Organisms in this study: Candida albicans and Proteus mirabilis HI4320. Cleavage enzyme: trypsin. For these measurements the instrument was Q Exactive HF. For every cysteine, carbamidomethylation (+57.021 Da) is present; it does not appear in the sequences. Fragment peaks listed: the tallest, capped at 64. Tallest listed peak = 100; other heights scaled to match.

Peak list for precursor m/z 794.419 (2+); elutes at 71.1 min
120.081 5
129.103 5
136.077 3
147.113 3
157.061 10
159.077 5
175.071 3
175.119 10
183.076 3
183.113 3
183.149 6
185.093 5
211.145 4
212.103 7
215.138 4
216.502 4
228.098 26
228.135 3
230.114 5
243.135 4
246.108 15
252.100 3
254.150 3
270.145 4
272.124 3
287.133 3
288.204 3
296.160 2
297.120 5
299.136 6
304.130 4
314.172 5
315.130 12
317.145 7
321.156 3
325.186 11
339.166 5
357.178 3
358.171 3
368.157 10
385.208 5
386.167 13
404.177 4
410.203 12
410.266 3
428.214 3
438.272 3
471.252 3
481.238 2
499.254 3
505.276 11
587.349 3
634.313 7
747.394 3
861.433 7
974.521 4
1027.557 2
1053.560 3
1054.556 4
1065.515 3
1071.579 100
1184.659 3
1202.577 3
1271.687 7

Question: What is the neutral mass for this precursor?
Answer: With 1.00728 as the proton mass, (m/z − 1.00728) × 2 = 1586.823 Da.

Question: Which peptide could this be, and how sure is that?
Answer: SSAASIPLNIETQTR (99%)

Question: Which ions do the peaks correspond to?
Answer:
- y1, 175.119
- y4, 505.276
- y5, 634.313
- y6, 747.394
- y7, 861.433
- y8, 974.521
- y9, 1071.579
- y10, 1184.659
- y11, 1271.687
- b2, 175.071
- b3, 246.108
- b4, 317.145
- b5, 404.177
- y9-H2O, 1053.560
- y9-NH3, 1054.556
- b2-H2O, 157.061
- b3-H2O, 228.098
- b4-H2O, 299.136
- b5-H2O, 386.167
- b6-H2O, 499.254
- internal SA, 159.077
- internal IP-CO, 183.149
- internal IP, 211.145
- internal TQ-H2O, 212.103
- internal IE-CO, 215.138
- internal LN, 228.135
- internal TQ, 230.114
- internal IE, 243.135
- internal PLN, 325.186
- internal NIE-H2O, 339.166
- internal NIE, 357.178
- internal IPLN, 438.272
Apparently also in the isolation window: AGSAVHFTDDLGELR (2+), giving b4 287.133, y2 288.204, y5 587.349, y9 1065.515, y10 1202.577